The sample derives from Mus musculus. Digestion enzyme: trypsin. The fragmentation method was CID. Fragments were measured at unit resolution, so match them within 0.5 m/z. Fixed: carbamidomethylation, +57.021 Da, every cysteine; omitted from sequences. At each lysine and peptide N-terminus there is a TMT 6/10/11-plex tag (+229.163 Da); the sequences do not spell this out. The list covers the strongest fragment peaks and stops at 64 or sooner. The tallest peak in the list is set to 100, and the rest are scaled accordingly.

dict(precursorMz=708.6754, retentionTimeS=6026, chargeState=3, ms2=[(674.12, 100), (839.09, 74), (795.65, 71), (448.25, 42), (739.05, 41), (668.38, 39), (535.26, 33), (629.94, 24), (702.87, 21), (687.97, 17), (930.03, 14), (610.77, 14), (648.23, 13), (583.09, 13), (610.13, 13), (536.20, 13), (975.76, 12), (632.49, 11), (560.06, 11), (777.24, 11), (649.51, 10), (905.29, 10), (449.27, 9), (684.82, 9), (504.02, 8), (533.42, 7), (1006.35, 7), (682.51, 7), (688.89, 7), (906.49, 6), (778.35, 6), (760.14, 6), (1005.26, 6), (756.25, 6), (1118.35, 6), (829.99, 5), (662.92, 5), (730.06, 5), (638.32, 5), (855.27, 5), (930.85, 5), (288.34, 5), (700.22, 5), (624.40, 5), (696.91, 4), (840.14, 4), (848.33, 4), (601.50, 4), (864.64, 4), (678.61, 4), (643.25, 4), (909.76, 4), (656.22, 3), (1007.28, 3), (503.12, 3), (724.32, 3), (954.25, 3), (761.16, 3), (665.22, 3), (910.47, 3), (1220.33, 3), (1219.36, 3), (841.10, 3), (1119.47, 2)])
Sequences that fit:
1. LECEDELTGAEISCLR: almost certain, 99%
Theoretical neutral mass: 2123.0078 Da; Error: -1.6 ppm; Share of listed intensity explained: 69%; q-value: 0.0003; Protein's organism: Mus musculus; Neutral mass: 2123.004 Da; Residues the ladder does not order: L1-C3, D5-E6
Annotated peaks: 288.34 y2; 448.25 y3; 535.26 y4; 648.23 y5; 777.24 y6; 848.33 y7; 905.29 y8; 1006.35 y9; 504.02 y9(2+); 682.51 y12(2+); 632.49 b3; 1005.26 b6; 1118.35 b7; 610.77 b8(2+); 674.12 b10(2+); 739.05 b11(2+); 795.65 b12(2+); 839.09 b13(2+); 975.76 b15(2+); 629.94 b9-H2O(2+); 560.06 y10(2+) or b7(2+); 702.87 parent-H2O(3+); 449.27 y3 isotope; 536.20 y4 isotope; 778.35 y6 isotope; 1007.28 y9 isotope